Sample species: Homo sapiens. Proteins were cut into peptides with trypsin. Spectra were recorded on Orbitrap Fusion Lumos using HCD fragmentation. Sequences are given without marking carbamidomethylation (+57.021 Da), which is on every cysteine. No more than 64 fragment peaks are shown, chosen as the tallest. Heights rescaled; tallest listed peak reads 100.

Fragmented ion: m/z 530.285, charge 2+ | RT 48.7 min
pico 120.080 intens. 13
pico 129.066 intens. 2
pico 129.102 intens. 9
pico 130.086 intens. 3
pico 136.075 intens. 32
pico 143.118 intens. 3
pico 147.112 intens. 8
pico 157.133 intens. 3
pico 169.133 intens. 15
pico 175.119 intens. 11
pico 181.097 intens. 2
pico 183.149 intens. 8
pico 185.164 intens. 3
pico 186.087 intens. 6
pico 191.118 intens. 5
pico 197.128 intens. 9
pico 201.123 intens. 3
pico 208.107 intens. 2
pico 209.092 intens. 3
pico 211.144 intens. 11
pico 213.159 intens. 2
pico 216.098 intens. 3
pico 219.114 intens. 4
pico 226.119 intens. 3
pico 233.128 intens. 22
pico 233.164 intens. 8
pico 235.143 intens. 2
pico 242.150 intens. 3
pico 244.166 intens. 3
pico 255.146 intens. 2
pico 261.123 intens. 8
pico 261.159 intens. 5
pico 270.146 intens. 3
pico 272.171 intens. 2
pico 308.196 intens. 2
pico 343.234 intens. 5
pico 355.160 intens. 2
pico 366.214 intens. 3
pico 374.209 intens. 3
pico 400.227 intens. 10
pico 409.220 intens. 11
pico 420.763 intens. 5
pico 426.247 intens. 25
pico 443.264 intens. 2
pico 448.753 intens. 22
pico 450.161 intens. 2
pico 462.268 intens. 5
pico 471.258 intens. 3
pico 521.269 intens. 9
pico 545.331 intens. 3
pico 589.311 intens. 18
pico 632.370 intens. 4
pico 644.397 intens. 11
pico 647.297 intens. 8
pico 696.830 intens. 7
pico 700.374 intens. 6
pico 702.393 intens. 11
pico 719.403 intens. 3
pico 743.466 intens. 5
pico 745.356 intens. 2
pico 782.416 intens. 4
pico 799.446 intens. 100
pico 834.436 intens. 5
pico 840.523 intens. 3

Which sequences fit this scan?
YPPLYPPGR
Confidence in the match: confident, 98%

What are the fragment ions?
- Y immonium, 136.075
- y1, 175.119
- int PL-CO, 183.149
- int PL, 211.144
- a2, 233.128
- b2, 261.123
- int PPL, 308.196
- int PLY, 374.209
- y7^2, 400.227
- y4-NH3, 409.220
- y4, 426.247
- a4, 443.264
- y8^2, 448.753
- b4, 471.258
- y5, 589.311
- y6, 702.393
- y7-NH3, 782.416
- y7, 799.446

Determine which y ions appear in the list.
y1, y4, y5, y6, y7 and y8.

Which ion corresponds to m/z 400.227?
m/z 400.227 = y7^2; the last 7 residues (PLYPPGR), charge 2+.

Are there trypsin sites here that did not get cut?
Zero.